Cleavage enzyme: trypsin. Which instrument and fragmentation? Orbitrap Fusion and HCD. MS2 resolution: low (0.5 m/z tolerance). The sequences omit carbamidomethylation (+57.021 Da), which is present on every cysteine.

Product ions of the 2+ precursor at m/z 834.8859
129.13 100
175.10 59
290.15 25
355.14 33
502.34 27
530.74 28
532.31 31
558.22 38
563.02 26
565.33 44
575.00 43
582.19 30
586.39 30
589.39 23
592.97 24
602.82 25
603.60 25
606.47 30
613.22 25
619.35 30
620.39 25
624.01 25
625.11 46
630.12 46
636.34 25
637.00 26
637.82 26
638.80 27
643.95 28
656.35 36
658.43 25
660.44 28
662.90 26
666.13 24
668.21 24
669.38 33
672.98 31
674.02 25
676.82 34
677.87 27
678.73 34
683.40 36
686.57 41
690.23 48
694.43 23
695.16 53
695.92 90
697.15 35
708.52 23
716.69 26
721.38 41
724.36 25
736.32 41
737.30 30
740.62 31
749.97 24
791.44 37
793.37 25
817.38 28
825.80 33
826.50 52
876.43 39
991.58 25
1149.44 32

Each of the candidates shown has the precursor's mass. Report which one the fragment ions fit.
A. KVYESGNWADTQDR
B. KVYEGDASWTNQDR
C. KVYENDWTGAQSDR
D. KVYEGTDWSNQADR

Selected: D, KVYEGTDWSNQADR. Counting the matched b and y ions gives 6 for A, 7 for B, 6 for C and 11 for D.

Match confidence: very strong, 99%
Identified fragments:
y1 175.10
y2 290.15
b4-H2O 502.34
b6-H2O 660.44
y6 690.23
y12²⁺ 721.38
b7 793.37
precursor-H2O²⁺ 825.80
y7 876.43
y8 991.58
y10 1149.44